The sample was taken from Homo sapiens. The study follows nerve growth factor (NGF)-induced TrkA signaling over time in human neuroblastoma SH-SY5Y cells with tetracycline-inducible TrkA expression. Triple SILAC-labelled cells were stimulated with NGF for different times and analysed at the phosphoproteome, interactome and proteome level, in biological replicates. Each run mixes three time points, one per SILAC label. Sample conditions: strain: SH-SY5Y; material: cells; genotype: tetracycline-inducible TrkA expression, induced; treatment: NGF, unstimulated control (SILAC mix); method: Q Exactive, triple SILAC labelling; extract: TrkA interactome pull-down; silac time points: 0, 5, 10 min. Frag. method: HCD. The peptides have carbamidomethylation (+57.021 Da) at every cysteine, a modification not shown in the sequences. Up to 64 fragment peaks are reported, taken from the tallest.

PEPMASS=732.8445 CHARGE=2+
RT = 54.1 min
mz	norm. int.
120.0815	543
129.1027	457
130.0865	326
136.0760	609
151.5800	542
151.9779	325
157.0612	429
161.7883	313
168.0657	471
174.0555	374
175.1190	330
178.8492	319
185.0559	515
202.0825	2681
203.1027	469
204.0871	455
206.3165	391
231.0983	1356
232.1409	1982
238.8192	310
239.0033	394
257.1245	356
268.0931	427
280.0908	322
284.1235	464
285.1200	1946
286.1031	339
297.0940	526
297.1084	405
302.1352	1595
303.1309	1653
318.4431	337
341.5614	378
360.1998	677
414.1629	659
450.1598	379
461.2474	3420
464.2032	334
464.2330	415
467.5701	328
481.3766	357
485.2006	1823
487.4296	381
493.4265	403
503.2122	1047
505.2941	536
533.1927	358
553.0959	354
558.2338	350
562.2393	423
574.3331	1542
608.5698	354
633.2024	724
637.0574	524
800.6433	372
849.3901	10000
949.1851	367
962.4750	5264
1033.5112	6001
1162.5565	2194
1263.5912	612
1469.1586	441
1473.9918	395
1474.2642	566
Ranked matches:
1. SNTEAIDCITQGR | very high
Mods: only the fixed ones
Chemical formula: C57H97N19O24S
Calculated monoisotopic mass: 1463.6675 Da
Mass error: +4.8 ppm
Share of listed intensity explained: 73%
Precursor neutral mass: 1463.674 Da
Order not fixed by the main ion series: S1-N2, D7-C8
Ion assignments: {"175.1190": "y1", "232.1409": "y2", "360.1998": "y3", "461.2474": "y4", "574.3331": "y5", "849.3901": "y7", "962.4750": "y8", "1033.5112": "y9", "1162.5565": "y10", "1263.5912": "y11", "202.0825": "b2", "303.1309": "b3", "503.2122": "b5", "185.0559": "b2-NH3", "285.1200": "b3-H2O", "286.1031": "b3-NH3", "414.1629": "b4-H2O", "485.2006": "b5-H2O", "203.1027": "int. TE-CO", "231.0983": "int. TE", "284.1235": "int. TEA-H2O", "302.1352": "int. TEA"}